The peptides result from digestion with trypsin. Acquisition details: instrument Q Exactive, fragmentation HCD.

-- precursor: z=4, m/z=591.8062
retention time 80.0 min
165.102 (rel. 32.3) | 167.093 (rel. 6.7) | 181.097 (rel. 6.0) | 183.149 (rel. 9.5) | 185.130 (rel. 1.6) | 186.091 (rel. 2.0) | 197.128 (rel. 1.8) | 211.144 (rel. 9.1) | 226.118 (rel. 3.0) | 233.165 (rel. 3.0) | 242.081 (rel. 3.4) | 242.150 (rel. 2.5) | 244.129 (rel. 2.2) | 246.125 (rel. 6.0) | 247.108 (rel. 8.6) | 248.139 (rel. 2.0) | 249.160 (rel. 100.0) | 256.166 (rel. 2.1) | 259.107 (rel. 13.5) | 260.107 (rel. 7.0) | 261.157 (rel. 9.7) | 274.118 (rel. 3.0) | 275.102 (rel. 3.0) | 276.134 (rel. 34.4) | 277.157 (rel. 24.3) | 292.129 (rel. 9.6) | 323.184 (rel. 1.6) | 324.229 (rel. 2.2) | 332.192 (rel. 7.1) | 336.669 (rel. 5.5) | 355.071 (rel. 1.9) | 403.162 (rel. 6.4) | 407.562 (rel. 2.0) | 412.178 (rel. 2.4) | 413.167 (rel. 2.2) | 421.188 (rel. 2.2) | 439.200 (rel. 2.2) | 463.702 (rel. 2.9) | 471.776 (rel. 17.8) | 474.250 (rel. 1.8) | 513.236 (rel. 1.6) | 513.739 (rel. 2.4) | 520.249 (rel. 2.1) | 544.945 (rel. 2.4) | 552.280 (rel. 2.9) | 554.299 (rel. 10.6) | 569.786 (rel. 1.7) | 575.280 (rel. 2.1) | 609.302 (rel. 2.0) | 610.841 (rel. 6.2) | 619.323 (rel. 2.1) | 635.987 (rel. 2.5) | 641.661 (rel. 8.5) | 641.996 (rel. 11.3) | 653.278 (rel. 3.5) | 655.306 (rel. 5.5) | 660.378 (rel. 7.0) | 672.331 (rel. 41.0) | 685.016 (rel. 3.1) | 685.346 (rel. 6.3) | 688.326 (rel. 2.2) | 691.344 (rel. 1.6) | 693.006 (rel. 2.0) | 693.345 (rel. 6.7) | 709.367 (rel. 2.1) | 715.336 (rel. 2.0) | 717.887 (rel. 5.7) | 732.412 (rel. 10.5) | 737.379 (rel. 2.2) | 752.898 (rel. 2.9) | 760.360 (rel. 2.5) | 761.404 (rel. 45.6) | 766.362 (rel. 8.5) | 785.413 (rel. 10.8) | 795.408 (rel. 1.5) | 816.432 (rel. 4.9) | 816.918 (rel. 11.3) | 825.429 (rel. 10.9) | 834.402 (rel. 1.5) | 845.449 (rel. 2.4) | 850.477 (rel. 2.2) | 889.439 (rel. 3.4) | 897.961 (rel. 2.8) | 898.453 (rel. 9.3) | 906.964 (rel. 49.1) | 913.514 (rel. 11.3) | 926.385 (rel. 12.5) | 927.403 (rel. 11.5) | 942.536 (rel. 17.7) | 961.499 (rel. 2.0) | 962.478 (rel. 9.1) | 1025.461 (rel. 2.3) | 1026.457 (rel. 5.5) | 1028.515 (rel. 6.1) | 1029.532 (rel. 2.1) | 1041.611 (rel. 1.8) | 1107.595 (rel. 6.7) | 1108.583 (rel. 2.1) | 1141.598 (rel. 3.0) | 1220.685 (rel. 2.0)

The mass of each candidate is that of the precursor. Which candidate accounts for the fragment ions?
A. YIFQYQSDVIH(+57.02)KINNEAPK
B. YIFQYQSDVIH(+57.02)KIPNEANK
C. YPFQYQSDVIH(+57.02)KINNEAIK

(B)

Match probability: 85%
Peak assignments: int(IP-CO) (183.149) | int(IP) (211.144) | y2-NH3 (244.129) | int(FQ-CO) (248.139) | a2 (249.160) | y2 (261.157) | int(FQ) (276.134) | b2 (277.157) | int(QY) (292.129) | int(H(+57.02)K) (323.184) | y3 (332.192) | y6 2+ (336.669) | y10 3+ (407.562) | int(FQY) (439.200) | b4 (552.280) | y9 2+ (554.299) | y5 (575.280) | y10 2+ (610.841) | y6-NH3 (655.306) | y11 2+ (660.378) | y6 (672.331) | y12-NH3 2+ (709.367) | b5 (715.336) | y12 2+ (717.887) | y13-NH3 2+ (752.898) | y13 2+ (761.404) | y7 (785.413) | y14-H2O 2+ (816.432) | y14-NH3 2+ (816.918) | y14 2+ (825.429) | y15-H2O 2+ (897.961) | y15-NH3 2+ (898.453) | y15 2+ (906.964) | y8 (913.514) | y16-NH3 2+ (962.478) | y9 (1107.595) | y10 (1220.685)